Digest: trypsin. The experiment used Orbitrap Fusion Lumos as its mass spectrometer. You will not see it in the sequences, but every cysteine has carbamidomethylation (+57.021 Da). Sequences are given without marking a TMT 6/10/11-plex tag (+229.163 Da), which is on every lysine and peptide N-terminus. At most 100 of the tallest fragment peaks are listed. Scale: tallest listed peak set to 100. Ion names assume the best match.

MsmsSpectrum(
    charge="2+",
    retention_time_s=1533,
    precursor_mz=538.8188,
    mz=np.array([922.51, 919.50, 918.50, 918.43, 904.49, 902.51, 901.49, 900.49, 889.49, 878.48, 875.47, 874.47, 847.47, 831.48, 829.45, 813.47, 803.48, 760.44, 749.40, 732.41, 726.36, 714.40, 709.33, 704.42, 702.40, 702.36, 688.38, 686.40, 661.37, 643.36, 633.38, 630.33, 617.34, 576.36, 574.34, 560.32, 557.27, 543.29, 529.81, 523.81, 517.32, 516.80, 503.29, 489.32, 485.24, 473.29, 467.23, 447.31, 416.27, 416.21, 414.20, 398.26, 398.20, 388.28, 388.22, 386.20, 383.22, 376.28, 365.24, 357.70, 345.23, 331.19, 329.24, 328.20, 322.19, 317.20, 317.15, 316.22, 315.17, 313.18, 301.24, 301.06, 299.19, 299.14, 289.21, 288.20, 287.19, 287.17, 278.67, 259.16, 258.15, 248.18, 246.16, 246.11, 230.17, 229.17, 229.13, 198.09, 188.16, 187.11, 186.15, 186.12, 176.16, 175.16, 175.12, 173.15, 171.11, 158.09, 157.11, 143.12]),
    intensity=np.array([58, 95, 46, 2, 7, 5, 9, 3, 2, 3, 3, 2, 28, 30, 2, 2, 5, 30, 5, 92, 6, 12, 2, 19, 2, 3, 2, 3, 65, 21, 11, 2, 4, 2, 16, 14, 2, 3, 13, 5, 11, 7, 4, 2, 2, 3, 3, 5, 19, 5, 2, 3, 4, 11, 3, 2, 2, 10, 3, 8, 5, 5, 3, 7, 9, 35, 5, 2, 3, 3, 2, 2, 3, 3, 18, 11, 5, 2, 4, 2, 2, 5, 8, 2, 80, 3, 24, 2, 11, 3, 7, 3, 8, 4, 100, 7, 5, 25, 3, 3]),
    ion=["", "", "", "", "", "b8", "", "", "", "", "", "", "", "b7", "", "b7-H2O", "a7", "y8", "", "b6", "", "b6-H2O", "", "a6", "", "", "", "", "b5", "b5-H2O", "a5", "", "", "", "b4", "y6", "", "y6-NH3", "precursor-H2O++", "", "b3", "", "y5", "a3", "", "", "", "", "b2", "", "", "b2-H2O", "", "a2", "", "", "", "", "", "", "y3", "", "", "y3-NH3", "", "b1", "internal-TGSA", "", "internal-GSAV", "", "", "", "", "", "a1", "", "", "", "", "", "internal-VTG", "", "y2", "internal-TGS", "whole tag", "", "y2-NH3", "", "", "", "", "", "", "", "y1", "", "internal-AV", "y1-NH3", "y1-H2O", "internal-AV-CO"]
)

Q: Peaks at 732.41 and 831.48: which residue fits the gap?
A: Delta = 99.07; match: valine (V) (residue mass 99.07).

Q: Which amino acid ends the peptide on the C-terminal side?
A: Arginine, R.

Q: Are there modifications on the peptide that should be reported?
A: The answer is no.

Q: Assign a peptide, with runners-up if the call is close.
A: SVTGSAVAR 99%

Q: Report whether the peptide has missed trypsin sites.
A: No site was missed.